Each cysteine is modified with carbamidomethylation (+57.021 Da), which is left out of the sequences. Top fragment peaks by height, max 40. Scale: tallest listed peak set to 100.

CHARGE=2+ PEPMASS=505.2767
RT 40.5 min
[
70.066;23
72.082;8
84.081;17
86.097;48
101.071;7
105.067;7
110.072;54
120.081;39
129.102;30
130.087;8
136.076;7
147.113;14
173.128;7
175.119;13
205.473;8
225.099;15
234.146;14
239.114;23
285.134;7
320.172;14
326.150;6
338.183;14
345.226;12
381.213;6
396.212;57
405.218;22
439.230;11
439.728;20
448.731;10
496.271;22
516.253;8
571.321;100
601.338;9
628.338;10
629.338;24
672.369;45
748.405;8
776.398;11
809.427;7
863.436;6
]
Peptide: LSHTPELGR (0.99)
Chemical formula: C43H72N14O14; Calculated monoisotopic mass: 1008.5352 Da; Bond coverage: 6 of 8; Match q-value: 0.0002; Protein: Putative RNA-binding protein 15B (RBM15B, Q8NDT2); Organism: Homo sapiens; Order not fixed by the main ion series: P5-E6, L7-G8
Annotated peaks: 175.12 is y1; 345.23 is y3; 571.32 is y5; 672.37 is y6; 809.43 is y7; 405.22 is y7²⁺; 448.73 is y8²⁺; 338.18 is b3; 439.23 is b4; 396.21 is y7-H2O²⁺; 439.73 is y8-H2O²⁺; 320.17 is b3-H2O; 173.13 is a2; 496.27 is p-H2O²⁺; 225.10 is internal-SH; 239.11 is internal-HT; 70.07 is immonium P; 86.10 is immonium L/I; 110.07 is immonium H

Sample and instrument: The origin of the sample is Homo sapiens. Proteolysis: trypsin. Spectra were acquired by HCD fragmentation; the instrument was Q Exactive HF.